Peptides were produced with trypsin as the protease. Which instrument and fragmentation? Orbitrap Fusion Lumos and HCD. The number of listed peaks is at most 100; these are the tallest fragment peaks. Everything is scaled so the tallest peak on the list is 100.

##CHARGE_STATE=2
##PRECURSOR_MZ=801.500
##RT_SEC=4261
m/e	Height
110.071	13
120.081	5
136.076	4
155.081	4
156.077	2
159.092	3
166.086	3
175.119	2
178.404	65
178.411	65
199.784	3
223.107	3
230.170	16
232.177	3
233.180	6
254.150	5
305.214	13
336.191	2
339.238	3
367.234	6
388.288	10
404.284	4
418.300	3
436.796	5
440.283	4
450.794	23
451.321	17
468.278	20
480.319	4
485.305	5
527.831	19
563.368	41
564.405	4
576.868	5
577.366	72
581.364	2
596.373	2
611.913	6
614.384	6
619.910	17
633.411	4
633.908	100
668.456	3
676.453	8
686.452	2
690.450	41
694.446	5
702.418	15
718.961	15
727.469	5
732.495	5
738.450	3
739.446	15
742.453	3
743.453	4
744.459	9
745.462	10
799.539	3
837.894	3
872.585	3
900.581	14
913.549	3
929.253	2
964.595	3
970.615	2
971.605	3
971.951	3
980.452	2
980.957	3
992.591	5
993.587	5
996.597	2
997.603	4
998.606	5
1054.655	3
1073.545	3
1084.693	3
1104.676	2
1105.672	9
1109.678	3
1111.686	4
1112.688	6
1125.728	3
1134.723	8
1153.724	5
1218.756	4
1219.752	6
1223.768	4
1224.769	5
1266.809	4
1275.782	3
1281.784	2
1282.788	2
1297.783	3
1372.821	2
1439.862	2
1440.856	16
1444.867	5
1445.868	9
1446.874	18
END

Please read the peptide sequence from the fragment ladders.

With m/z 801.500 and charge 2+, the precursor has a neutral mass of 1600.985 Da.

Stepping through the y ions from the C-terminus, beginning from water plus a proton (19.018):
y1 166.086: +147.068 = F
y2 223.107: +57.021 = G
y3 336.191: +113.084 = L/I
y? 702.418: +366.227 = a gap, not read here
y? 1134.723: +432.305 = K(+304.21)
MH+ minus the last y ion: 467.27 = Y with the terminal +304.21

b ions in order from the N-terminus, measured from a proton (1.007):
b1 468.278: +467.271 = Y with the terminal +304.21
b2 900.581: +432.303 = K(+304.21)
b4 1054.655: +154.074 = a gap that could be G + P
b5 1153.724: +99.069 = V
b6 1266.809: +113.085 = L/I
Mass difference, last b ion to MH+ minus H2O: 317.17 = a gap, not read here

Result: (+304.21)-YK(+304.21)(154.074 Da)VLLGF, incomplete where a mass is shown. Leu and Ile weigh the same, so both are written L.

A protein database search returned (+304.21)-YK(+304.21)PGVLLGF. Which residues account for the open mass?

The gap of 154.074 is PG, calculated 154.074.
The peptide's calculated mass is 1600.984 Da.

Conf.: 0.99
Labelled peaks:
120.081,imm F
136.076,imm Y
166.086,y1
223.107,y2
254.150,int(PGV)
305.214,intact tag
336.191,y3
367.234,int(PGVL)
440.283,a1
468.278,b1
480.319,int(PGVLL)
527.831,b4²⁺
577.366,b5²⁺
633.908,b6²⁺
686.452,int(K(+304.21)PGV)
690.450,b7²⁺
702.418,y7
718.961,b8²⁺
872.585,a2
900.581,b2
1054.655,b4
1125.728,a5
1134.723,y8
1153.724,b5
1266.809,b6